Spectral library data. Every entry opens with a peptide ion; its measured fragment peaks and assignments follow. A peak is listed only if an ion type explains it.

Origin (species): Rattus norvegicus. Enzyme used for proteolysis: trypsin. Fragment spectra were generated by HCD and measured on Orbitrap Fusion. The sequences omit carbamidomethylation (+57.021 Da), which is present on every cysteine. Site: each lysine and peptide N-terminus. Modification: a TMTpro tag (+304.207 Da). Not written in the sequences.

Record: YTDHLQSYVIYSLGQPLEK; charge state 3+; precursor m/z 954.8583
136.076(16) (immonium Y)
183.149(8) (int. PL-CO)
211.144(6) (int. PL)
305.215(18) (cleaved tag)
411.209(66) (b4 2+)
451.320(55) (y1)
467.751(28) (b5 2+)
468.278(7) (b1)
531.781(91) (b6 2+)
562.351(6) (y2-H2O)
566.291(100) (b7-H2O 2+)
575.297(69) (b7 2+)
580.362(30) (y2)
647.823(78) (b8-H2O 2+)
656.828(42) (b8 2+)
684.352(32) (b3)
693.447(10) (y3)
697.357(6) (b9-H2O 2+)
706.363(61) (b9 2+)
762.905(15) (b10 2+)
790.500(95) (y4)
821.411(28) (b4)
878.946(7) (b12-H2O 2+)
901.533(7) (y5-NH3)
934.502(20) (b5)
975.580(13) (y6)
1062.555(6) (b6)
1175.697(7) (y8)
ID confidence: 99%

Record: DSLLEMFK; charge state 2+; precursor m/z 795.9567
120.081(16) (immonium F)
305.215(55) (cleaved tag)
420.241(66) (b1)
451.320(100) (y1)
479.279(10) (a2)
507.273(53) (b2)
592.362(36) (a3)
598.388(52) (y2)
620.357(65) (b3)
705.447(9) (a4)
729.429(31) (y3)
733.441(42) (b4)
834.488(10) (a5)
858.472(16) (y4)
862.484(75) (b5)
971.552(12) (y5)
993.523(21) (b6)
ID confidence: 99%